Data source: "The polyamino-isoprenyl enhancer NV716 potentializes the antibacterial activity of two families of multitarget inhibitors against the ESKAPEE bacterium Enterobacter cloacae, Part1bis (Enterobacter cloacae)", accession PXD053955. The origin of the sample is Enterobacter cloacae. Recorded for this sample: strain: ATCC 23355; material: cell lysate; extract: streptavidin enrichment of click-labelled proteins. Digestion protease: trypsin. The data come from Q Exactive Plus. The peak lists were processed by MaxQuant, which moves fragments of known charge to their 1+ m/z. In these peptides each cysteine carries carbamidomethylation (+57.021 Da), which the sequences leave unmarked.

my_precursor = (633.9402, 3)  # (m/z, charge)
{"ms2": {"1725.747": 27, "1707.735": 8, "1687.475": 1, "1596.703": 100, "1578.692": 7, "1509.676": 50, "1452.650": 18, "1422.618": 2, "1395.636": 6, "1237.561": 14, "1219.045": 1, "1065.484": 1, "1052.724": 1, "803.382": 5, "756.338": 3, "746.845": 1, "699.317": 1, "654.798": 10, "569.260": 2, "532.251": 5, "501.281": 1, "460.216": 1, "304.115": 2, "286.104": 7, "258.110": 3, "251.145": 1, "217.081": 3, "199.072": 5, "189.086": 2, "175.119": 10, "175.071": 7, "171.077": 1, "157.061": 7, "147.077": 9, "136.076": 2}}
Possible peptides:
1. SSESGGSATFADRDANGDR (99%)
Chemical formula: C73H114N26O34; Calculated mass: 1898.7991 Da; Precursor mass error: -0.2 ppm; Matched intensity: 82%; Bonds covered: 10 of 18; Taxon: Enterobacter cloacae; Precursor neutral mass: 1898.799 Da; Order taken from the database: T9-D12, R13-D14, A15-D18
Matched peaks: 175.12 is y1 +R, 532.25 is y5, 803.38 is y7 +RD, 1237.56 is y11, 654.80 is y12^2+ +A, 1395.64 is y13 +S, 1452.65 is y14 +G, 1509.68 is y15 +G, 1596.70 is y16 +S, 175.07 is b2 +SS, 304.12 is b3 +E, 258.11 is y5-NH3^2+, 1578.69 is y16-H2O, 157.06 is b2-H2O, 286.10 is b3-H2O, 147.08 is a2, 189.09 is internal-SE-CO, 199.07 is internal-SE-H2O, 217.08 is internal-SE